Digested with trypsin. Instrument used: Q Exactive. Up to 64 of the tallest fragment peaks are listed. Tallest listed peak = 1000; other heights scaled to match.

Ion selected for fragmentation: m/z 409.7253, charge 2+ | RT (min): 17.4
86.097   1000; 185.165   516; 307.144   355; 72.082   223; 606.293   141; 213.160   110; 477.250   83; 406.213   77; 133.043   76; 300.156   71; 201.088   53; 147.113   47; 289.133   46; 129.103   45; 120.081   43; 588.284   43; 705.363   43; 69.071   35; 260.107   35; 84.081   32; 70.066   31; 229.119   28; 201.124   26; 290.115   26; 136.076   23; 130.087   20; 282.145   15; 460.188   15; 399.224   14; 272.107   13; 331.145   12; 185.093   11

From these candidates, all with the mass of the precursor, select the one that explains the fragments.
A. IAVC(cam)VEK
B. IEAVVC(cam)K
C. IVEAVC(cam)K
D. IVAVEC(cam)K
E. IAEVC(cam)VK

Answer: C, IVEAVC(cam)K. The matched b and y ions number 2 for A, 4 for B, 7 for C, 5 for D and 3 for E.

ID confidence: very high, 99%
Ion assignments: 86.097 (imm L/I) | 185.165 (a2) | 307.144 (y2) | 72.082 (imm V) | 606.293 (y5) | 213.160 (b2) | 477.250 (y4) | 406.213 (y3) | 133.043 (imm C(cam)) | 300.156 (int. VEA) | 201.088 (int. EA) | 147.113 (y1) | 289.133 (y2-H2O) | 129.103 (y1-H2O) | 588.284 (y5-H2O) | 705.363 (y6) | 260.107 (int. VC(cam)) | 84.081 (imm K-NH3) | 229.119 (int. VE) | 201.124 (int. VE-CO) | 290.115 (y2-NH3) | 130.087 (y1-NH3) | 282.145 (int. VEA-H2O) | 460.188 (int. EAVC(cam)) | 399.224 (int. VEAV) | 331.145 (int. AVC(cam))